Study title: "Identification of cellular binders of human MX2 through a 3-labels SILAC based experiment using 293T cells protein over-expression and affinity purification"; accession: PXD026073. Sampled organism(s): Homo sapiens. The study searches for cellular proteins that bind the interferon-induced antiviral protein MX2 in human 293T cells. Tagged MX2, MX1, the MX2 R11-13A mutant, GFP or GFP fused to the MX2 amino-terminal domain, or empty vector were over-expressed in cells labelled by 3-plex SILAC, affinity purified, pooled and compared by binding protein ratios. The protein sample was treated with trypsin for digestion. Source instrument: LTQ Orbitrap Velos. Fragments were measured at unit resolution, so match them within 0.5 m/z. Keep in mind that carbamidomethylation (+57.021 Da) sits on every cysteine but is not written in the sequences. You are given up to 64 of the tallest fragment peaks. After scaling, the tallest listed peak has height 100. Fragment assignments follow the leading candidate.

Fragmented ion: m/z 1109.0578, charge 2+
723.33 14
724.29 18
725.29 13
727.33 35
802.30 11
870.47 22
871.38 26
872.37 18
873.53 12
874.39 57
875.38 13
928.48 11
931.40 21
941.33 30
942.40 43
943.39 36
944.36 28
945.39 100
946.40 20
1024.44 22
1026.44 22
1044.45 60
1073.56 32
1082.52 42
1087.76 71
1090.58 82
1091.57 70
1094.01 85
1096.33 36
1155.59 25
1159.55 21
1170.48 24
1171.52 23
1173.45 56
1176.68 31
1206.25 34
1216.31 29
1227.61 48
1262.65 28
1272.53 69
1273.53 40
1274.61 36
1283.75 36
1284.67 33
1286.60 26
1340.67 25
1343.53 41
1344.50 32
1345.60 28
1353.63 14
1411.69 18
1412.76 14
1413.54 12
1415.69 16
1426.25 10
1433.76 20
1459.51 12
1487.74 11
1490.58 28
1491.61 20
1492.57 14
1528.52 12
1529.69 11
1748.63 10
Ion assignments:
727.33: y6
874.39: y7 +F
945.39: y8 +A
1044.45: y9 +V
1286.60: y11 +LE
1415.69: y12 +E
1748.63: y15 +AM[Oxidation]D
802.30: b7
931.40: b8 +E
1272.53: b11 +LEV
1343.53: b12 +A
1490.58: b13 +F
1026.44: b9-H2O or y9-H2O
1155.59: y10-H2O or b10-H2O
1173.45: y10 or b10
875.38: y7 M+1
946.40: y8 M+1
1273.53: b11 M+1
1344.50: b12 M+1
1491.61: b13 M+1
Best match: LLLEAM[Oxidation]DELEVAFNNTNVR[Label:13C(6)15N(4)] (prob. 0.90)
Calculated monoisotopic mass: 2216.1023 Da; Cleavages seen: 7 of 18; Taxon: Homo sapiens; Precursor neutral mass: 2216.101 Da